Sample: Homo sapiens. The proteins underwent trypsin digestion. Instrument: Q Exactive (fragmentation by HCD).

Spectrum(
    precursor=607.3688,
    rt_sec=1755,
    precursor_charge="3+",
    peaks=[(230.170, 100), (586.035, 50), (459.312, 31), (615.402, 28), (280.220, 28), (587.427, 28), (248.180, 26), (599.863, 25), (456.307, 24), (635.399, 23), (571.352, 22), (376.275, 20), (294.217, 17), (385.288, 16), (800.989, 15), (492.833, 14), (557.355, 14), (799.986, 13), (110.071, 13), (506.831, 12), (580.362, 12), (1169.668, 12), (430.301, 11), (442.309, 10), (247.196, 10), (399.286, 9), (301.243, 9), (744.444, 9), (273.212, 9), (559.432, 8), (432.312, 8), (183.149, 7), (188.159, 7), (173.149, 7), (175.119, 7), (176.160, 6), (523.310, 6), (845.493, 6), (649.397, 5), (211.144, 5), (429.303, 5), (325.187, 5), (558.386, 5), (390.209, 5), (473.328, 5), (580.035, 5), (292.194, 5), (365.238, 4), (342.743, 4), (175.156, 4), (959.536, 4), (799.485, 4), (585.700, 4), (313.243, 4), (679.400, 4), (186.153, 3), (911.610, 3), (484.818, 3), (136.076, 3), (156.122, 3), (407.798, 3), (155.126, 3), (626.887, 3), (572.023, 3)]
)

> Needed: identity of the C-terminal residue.
The residue is lysine (K).

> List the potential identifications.
(+229.16)-K(+229.16)PLNTEGVM(+15.99)K(+229.16) - 99%

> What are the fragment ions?
376.275 → y1 +K(+229.16)
523.310 → y2 +M(+15.99)
679.400 → y4 +GV
587.427 → b1 +(+229.16)-K(+229.16)
294.217 → b1++
342.743 → b2++ +P
399.286 → b3++ +L
911.610 → b4 +N
456.307 → b4++
506.831 → b5++ +T
571.352 → b6++ +E
599.863 → b7++ +G
649.397 → b8++ +V
459.312 → y2-CH4SO
615.402 → y4-CH4SO
744.444 → y5-CH4SO
845.493 → y6-CH4SO
959.536 → y7-CH4SO
1169.668 → y9-CH4SO
559.432 → a1
586.035 → p-CH4SO+++
325.187 → internal-PLN
230.170 → cleaved tag

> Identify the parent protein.
Coagulation factor XIII A chain (F13A1, P00488), residues 505 to 514.

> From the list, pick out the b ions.
b1, b2, b3, b4, b5, b6, b7 and b8.

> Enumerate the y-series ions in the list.
y1, y2 and y4.